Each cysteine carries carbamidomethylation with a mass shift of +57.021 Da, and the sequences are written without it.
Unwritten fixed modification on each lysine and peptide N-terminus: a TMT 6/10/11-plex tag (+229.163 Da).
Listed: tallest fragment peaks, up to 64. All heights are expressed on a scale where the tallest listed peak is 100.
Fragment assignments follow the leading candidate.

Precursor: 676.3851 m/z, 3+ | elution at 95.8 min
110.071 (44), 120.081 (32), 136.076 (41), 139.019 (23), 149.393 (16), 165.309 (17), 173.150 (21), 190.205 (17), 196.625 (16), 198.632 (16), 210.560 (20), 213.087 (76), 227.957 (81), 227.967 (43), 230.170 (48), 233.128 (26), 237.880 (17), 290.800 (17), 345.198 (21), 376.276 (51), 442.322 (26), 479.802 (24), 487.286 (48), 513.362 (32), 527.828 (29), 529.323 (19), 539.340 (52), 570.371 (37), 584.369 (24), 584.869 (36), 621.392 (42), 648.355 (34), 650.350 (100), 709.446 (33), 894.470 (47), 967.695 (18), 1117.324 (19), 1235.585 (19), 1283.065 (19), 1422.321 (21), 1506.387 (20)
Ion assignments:
376.276: y1
539.340: y2
709.446: y4
487.286: b2
650.350: b3
894.470: b5
120.081: immonium F
136.076: immonium Y
230.170: cleaved tag
Match: WAYPFVPDIGLYK - 0.99
Chemical formula: C96[13C]8H149N17[15N]2O22
Error: +0.1 ppm
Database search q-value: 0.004

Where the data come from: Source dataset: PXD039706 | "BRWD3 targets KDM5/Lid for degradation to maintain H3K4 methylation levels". Source species: Drosophila melanogaster. Experimental condition: material: embryos; time: 18-24 h after egg laying; extract: anti-HA immunoprecipitation; mixed conditions: BRWD3-HA IP and Oregon-R control IP, 3 replicates each. The peptides result from digestion with trypsin. Recorded with HCD fragmentation (instrument: Orbitrap Fusion).